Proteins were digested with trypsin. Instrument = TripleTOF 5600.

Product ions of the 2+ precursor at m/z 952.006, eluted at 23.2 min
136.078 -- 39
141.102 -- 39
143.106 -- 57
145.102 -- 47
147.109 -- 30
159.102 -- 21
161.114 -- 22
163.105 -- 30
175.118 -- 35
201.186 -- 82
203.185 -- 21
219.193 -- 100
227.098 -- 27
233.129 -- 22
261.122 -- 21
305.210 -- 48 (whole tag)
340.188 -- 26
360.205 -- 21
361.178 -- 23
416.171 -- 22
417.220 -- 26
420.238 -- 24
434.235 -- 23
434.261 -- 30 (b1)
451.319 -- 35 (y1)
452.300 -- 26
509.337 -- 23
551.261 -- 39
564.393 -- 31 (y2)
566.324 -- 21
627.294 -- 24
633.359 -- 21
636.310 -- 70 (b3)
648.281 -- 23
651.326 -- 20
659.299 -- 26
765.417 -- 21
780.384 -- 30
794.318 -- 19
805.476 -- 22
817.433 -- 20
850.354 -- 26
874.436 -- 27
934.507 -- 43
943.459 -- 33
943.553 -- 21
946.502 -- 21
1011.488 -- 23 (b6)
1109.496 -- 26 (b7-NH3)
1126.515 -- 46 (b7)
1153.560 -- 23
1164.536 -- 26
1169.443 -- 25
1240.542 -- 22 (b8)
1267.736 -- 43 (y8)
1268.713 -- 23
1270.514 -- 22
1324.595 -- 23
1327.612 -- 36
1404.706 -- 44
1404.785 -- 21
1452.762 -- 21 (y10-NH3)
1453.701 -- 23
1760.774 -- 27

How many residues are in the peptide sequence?
It has 11 residues.

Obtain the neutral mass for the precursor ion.
That works out to 1901.997 Da: (m/z − 1.00728) × 2.

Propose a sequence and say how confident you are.
[iTRAQ8plex]-ESN[Deamidated]EFVDNVLK[iTRAQ8plex] (confidence 0.98)